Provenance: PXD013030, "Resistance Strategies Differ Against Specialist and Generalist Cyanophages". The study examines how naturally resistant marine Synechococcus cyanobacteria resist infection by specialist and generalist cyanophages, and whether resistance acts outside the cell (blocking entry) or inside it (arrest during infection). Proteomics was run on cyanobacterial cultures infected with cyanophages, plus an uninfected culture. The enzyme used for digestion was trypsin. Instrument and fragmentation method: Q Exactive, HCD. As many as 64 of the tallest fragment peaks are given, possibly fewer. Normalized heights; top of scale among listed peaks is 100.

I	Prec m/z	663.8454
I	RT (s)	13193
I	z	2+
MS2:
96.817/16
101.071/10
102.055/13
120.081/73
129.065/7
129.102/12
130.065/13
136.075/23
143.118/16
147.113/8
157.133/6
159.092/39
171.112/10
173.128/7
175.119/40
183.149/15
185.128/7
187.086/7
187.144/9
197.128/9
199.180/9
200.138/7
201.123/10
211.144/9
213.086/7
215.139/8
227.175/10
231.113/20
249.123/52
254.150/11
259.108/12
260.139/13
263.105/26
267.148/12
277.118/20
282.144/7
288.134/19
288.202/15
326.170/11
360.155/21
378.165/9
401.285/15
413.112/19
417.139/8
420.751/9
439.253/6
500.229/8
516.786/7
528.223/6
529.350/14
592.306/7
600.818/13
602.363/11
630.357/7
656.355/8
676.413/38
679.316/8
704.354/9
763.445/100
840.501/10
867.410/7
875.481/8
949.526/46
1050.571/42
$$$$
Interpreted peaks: {"y1+ +R": 175.12, "y2+ +L": 288.20, "y3+ +L": 401.29, "y4+ +Q": 529.35, "y5+ +F": 676.41, "y6+ +S": 763.45, "y7+ +W": 949.53, "y8+ +T": 1050.57, "b2+ +EF": 277.12, "b3+ +T": 378.17, "y8-H2O++": 516.79, "b2-H2O+": 259.11, "b3-H2O+": 360.16, "a1+": 102.06, "a2+": 249.12, "int. LL-CO": 199.18, "int. LL": 227.18, "int. TW-CO": 260.14, "int. TW": 288.13, "imm Q": 101.07, "imm F": 120.08, "imm W": 159.09}
Likeliest peptide: EFTWSFQLLR
Match confidence: firm
Modified residues: none
Theoretical neutral mass: 1325.6768 Da
Explained intensity: 59%
Backbone bonds with an ion: 8 of 9
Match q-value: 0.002
Specificity: one end was not made by the enzyme
Order not shown by the fragments: E1-F2